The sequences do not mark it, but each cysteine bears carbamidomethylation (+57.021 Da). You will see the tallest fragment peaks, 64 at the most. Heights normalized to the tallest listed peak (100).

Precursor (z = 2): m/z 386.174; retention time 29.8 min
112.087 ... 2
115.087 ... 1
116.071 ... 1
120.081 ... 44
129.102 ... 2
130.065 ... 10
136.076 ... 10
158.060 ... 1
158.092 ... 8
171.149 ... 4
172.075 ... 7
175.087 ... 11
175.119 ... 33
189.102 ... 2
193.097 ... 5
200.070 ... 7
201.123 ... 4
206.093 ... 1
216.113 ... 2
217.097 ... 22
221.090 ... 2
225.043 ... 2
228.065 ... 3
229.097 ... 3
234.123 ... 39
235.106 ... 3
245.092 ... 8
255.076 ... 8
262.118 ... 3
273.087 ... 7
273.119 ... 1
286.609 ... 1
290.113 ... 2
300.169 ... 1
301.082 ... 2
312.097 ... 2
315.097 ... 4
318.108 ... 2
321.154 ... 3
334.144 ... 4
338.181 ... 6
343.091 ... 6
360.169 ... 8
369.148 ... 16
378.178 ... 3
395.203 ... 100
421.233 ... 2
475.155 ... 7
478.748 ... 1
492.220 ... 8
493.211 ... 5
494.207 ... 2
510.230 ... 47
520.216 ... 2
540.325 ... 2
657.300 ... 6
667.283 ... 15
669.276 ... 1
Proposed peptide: NFDGYR - very strong, 99%
Calculated monoisotopic mass: 770.3348 Da | Intensity explained: 63% | Backbone bonds with an ion: 5 of 5 | Source protein: BCAS3 microtubule associated cell migration factor (BCAS3, Q9H6U6) | Position in protein: 904-909 | Precursor neutral mass: 770.333 Da
What each peak is: 112.087 -> immonium R-NH3 | 120.081 -> immonium F | 136.076 -> immonium Y | 158.092 -> y1-NH3 | 175.119 -> y1 | 193.097 -> int GY-CO | 221.090 -> int GY | 234.123 -> a2 | 245.092 -> b2-NH3 | 262.118 -> b2 | 321.154 -> y2-NH3 | 338.181 -> y2 | 378.178 -> y3-NH3 | 395.203 -> y3 | 492.220 -> y4-H2O | 510.230 -> y4 | 657.300 -> y5

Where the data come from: Sample origin: Homo sapiens. The digesting enzyme was trypsin. Fragmented using HCD.